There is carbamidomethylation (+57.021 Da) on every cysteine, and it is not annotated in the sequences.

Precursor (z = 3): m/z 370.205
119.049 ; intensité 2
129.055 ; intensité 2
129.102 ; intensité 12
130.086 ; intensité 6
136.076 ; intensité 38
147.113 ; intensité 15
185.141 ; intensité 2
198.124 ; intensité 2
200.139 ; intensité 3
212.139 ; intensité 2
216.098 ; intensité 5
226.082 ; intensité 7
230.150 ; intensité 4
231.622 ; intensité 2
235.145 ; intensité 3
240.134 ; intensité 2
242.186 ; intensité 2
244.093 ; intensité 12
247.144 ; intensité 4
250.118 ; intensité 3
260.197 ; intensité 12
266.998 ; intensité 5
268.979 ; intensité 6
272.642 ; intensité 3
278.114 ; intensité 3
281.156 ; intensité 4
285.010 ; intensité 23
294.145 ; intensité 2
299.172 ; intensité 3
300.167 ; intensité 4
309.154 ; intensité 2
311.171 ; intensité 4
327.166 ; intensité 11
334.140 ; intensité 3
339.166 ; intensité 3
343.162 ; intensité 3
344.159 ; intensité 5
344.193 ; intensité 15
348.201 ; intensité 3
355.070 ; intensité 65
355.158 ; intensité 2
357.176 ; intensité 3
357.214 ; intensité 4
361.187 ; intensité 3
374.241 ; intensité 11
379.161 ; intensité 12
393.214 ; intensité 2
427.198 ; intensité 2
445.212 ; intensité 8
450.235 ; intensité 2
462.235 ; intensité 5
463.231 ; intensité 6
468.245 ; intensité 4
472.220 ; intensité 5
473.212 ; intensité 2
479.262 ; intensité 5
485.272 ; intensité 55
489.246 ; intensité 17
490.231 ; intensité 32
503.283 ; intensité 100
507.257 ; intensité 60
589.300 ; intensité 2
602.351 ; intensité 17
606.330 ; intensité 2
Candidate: KTNYVENLK
Confidence: 0.99
Lower-ranked matches: nothing close
Mods: none
Share of listed intensity explained: 71%
Bond coverage: 7 of 8
Taxon: Homo sapiens
Observed mass: 1107.593 Da
Identified fragments:
147.113 → y1
260.197 → y2
374.241 → y3
503.283 → y4
602.351 → y5
230.150 → b2
344.193 → b3
507.257 → b4
606.330 → b5
129.102 → y1-H2O
130.086 → y1-NH3
242.186 → y2-H2O
357.214 → y3-NH3
485.272 → y4-H2O
212.139 → b2-H2O
327.166 → b3-NH3
489.246 → b4-H2O
490.231 → b4-NH3
589.300 → b5-NH3
479.262 → a4
216.098 → internal TN
226.082 → internal EN-H2O
244.093 → internal EN
250.118 → internal NY-CO
278.114 → internal NY
339.166 → internal ENL-H2O
343.162 → internal VEN
357.176 → internal ENL
379.161 → internal TNY
136.076 → imm. Y

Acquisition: The sample derives from Homo sapiens. The proteins had been digested by trypsin. These are HCD spectra.